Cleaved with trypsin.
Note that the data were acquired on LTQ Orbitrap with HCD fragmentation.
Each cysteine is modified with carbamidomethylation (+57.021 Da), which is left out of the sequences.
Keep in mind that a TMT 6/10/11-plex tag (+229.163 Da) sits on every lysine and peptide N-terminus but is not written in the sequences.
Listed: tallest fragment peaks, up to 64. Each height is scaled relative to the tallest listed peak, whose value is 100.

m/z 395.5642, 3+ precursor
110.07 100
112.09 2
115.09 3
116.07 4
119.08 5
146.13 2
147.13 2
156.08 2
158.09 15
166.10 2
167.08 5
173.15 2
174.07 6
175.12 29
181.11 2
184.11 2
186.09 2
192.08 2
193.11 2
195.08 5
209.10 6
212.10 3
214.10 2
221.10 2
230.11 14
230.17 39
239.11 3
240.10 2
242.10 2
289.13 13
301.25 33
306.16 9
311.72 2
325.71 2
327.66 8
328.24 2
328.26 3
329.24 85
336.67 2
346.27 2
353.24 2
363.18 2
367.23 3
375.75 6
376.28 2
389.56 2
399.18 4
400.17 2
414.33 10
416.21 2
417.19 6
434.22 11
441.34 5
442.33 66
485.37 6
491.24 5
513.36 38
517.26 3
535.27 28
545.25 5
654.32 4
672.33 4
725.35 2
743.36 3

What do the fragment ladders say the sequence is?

Charge 3+ and m/z 395.5642 put the neutral mass of the precursor at 1183.671 Da.

y-ion series, C-terminus onward, starting at 19.018 (water plus a proton):
y1 175.12: +156.10 = R
y2 306.16: +131.04 = M
y3 434.22: +128.06 = Q
y4 535.27: +101.05 = T
y5 672.33: +137.06 = H
y6 743.36: +71.03 = A
Last y ion to MH+: 441.32 = a gap that may be L/I + V, after taking off the terminal +229.16 (this step gives no order)

The b series is read from the N-terminus and starts from a proton (1.007):
b1 329.24: +328.23 = V with the terminal +229.16
b2 442.33: +113.09 = L/I
b3 513.36: +71.03 = A

For the matched peptide, VIAHTQMR, the calculated mass is 1183.670 Da. Telling L from I takes more than these masses.

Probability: 0.99
Peak identities: {"110.07": "immonium H", "112.09": "immonium R-NH3", "158.09": "y1-NH3", "175.12": "y1", "209.10": "y3-NH3++", "212.10": "int(TQ-H2O)", "221.10": "int(HT-H2O)", "230.11": "int(TQ)", "230.17": "whole tag", "239.11": "int(HT)", "289.13": "y2-NH3", "301.25": "a1", "306.16": "y2", "325.71": "b4++", "327.66": "y5-H2O++", "329.24": "b1", "336.67": "y5++", "363.18": "y6-H2O++", "367.23": "b5-H2O++", "389.56": "precursor-H2O+++", "414.33": "a2", "416.21": "y3-H2O", "417.19": "y3-NH3", "434.22": "y3", "442.33": "b2", "485.37": "a3", "513.36": "b3", "517.26": "y4-H2O", "535.27": "y4", "654.32": "y5-H2O", "672.33": "y5", "725.35": "y6-H2O", "743.36": "y6"}